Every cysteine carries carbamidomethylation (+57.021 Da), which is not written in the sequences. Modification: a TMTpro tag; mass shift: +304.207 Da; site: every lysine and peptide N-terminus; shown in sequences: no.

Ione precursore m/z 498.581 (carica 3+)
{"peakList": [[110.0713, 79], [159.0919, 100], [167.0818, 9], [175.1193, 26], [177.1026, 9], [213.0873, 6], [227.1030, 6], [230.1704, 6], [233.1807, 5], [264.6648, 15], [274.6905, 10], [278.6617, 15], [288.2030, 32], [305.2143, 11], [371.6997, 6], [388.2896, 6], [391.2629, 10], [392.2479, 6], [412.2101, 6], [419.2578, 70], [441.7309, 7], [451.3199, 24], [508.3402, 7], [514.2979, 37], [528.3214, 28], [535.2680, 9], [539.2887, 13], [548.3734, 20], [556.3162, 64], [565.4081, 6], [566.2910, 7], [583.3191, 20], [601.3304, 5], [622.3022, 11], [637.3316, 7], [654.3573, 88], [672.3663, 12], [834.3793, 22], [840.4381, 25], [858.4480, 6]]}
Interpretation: NHWAS(+79.97)PELR
Est. probability: 99%
Bonds covered: 6 of 8
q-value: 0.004
Stretches of unproven order: A4-S5, P6-E7
Identified fragments: {"immonium H": 110.0713, "immonium W": 159.0919, "y1": 175.1193, "internal-PE": 227.1030, "b2²⁺": 278.6617, "y2": 288.2030, "intact tag": 305.2143, "b3²⁺": 371.6997, "a1": 391.2629, "b1": 419.2578, "b5-H3PO4²⁺": 441.7309, "y4": 514.2979, "a2": 528.3214, "b2-NH3": 539.2887, "b2": 556.3162, "y5-H3PO4": 583.3191, "y6-H3PO4": 654.3573, "y7-H3PO4": 840.4381}

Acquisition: Sample species: Homo sapiens. Sample conditions: strain: HEC-50B; material: cells; time: 12 days culture; extract: phosphopeptides (Fe-NTA enrichment); mixed conditions: wild type and MAPK14 knockout, 2D monolayer and 3D spheroid; fraction: 4. Digested with trypsin. Instrument = Orbitrap Exploris 480; fragmentation = HCD.